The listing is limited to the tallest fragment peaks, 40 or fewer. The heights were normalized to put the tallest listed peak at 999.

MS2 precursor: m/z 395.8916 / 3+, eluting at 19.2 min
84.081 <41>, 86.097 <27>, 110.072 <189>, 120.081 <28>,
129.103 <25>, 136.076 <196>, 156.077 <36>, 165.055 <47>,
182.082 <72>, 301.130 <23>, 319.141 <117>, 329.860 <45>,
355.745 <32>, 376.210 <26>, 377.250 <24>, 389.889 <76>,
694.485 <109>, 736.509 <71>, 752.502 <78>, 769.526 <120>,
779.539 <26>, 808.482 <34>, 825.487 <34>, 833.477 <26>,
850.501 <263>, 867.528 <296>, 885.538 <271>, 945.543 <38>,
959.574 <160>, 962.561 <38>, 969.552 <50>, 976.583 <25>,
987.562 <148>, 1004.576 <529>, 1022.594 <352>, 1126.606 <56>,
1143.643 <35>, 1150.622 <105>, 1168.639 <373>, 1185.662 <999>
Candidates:
1. RLARVRDHY	very likely
Modifications: none; Chemical formula: C51H84N20O13; Calculated mass: 1184.6527 Da; Matched intensity: 47%; Bond coverage: 3 of 8; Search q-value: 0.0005; From protein: DNA-directed RNA polymerases I and III subunit RPAC1 (POLR1C, O15160); Residues: 298-306; Order not fixed by the main ion series: R1-R6
Fragment ions: 182.082 is y1; 319.141 is y2; 752.502 is b6; 867.528 is b7; 301.130 is y2-H2O; 850.501 is b7-NH3; 987.562 is b8-NH3; 389.889 is precursor-H2O 3+; 1185.662 is precursor; 86.097 is immonium L/I; 110.072 is immonium H; 136.076 is immonium Y

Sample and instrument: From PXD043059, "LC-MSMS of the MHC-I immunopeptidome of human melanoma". The analysed material came from Homo sapiens. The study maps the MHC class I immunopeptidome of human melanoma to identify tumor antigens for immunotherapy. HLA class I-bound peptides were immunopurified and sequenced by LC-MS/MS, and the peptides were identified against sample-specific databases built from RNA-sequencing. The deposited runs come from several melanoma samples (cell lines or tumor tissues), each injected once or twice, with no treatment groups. Sample details: extract: MHC class I immunoprecipitated peptides. A protease was not used on the sample before the peptides were measured. The mass spectrometer used for acquisition was orbitrap.